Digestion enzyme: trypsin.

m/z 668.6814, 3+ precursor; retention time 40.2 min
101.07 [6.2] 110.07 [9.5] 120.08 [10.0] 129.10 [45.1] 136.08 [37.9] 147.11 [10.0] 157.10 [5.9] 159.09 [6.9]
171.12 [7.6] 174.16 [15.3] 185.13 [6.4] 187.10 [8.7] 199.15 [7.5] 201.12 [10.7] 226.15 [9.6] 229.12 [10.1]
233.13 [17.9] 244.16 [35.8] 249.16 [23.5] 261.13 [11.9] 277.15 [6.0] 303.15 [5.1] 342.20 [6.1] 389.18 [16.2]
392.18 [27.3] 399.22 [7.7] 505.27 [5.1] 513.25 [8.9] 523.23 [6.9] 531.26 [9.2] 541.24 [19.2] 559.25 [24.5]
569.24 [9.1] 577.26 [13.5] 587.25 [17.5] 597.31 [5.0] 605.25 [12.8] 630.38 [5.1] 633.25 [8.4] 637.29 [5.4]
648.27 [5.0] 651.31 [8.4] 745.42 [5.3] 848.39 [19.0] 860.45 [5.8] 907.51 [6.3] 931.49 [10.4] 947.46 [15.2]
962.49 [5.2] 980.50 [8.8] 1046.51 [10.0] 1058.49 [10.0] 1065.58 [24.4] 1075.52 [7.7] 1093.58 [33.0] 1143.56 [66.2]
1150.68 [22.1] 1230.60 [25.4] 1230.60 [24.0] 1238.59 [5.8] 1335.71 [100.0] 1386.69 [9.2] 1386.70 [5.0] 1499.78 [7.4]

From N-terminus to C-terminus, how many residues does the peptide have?
18 residues in total.

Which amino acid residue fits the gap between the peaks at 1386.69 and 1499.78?
A gap of 113.09 fits leucine or isoleucine (L/I), residue mass 113.08.

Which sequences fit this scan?
LYDLLGVSPDADDNQIKK (99%)

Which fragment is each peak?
[(136.08, "immonium Y"), (147.11, "y1"), (249.16, "a2"), (277.15, "b2"), (342.20, "internal-DLL"), (392.18, "b3"), (505.27, "b4"), (630.38, "y5"), (745.42, "y6"), (860.45, "y7"), (931.49, "y8"), (1046.51, "y9"), (1143.56, "y10"), (1230.60, "y11"), (1386.69, "y13"), (1499.78, "y14")]

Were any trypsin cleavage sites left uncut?
Count: 1. Location: after K17.

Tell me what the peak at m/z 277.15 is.
m/z 277.15: b2, the first 2 residues (LY), charge 1+.

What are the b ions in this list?
b2, b3 and b4.

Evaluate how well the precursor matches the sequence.
Theoretical m/z = 668.6810, thus error = +0.6 ppm.